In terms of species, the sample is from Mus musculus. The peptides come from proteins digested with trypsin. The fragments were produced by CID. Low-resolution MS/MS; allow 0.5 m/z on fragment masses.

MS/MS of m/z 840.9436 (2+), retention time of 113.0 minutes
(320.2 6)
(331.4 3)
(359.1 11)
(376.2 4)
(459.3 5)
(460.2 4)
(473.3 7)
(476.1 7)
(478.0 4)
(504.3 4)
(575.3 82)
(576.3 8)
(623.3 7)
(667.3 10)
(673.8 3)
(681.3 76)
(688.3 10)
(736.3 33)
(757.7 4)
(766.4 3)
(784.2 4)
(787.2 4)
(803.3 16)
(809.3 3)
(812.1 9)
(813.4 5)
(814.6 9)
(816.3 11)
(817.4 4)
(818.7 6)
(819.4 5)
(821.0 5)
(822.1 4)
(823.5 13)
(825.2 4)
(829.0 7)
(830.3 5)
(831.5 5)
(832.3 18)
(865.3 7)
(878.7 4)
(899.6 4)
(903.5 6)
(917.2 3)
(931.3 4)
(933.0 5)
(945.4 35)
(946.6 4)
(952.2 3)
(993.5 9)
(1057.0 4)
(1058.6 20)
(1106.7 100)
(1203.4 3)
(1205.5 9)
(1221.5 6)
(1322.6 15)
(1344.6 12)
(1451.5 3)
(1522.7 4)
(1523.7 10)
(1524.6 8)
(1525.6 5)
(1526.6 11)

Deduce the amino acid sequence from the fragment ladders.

The 2+ precursor at m/z 840.9436 corresponds to a neutral mass of 1679.873 Da.

y series, C-terminal residue first, counted from water plus a proton (19.018):
y(n) 320.2: +301.2 = a gap that may be D + W (this step gives no order)
y(n) 476.1: +155.9 = R
y(n) 623.3: +147.2 = F
y(n) 736.3: +113.0 = L/I
y(n) 865.3: +129.0 = E
y(n) 993.5: +128.2 = Q
y(n) 1106.7: +113.2 = L/I
y(n) 1221.5: +114.8 = D
y(n) 1322.6: +101.1 = T
From the final y ion to the full peptide (MH+): 358.3 = E with the terminal +229.16

b-ion ladder, read starting at the N-terminus, from a single proton (1.007):
b1 359.1: +358.1 = E with the terminal +229.16
b3 575.3: +216.2 = a gap that may be D + T, or E + S (this step gives no order)
b4 688.3: +113.0 = L/I
b5 816.3: +128.0 = Q
b6 945.4: +129.1 = E
b7 1058.6: +113.2 = L/I
b8 1205.5: +146.9 = F

Partial sequence: [TMT6plex]-ETDLQELFR(301.2 Da). L is written for L/I.

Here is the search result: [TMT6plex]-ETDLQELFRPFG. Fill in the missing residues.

301.2: PFG, 301.143 by calculation
Its calculated mass is 1679.872 Da, and the precursor gives 1679.873.

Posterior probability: 0.99
Assigned peaks:
  320.2 y3
  359.1 b1
  476.1 y4
  575.3 b3
  576.3 b3 13C
  623.3 y5
  681.3 b9²⁺
  688.3 b4
  736.3 y6
  803.3 b11²⁺
  816.3 b5
  817.4 b5 13C
  865.3 y7
  945.4 b6
  946.6 b6 13C
  993.5 y8
  1058.6 b7
  1106.7 y9
  1203.4 y10-H2O
  1205.5 b8
  1221.5 y10
  1322.6 y11
  1344.6 b9-NH3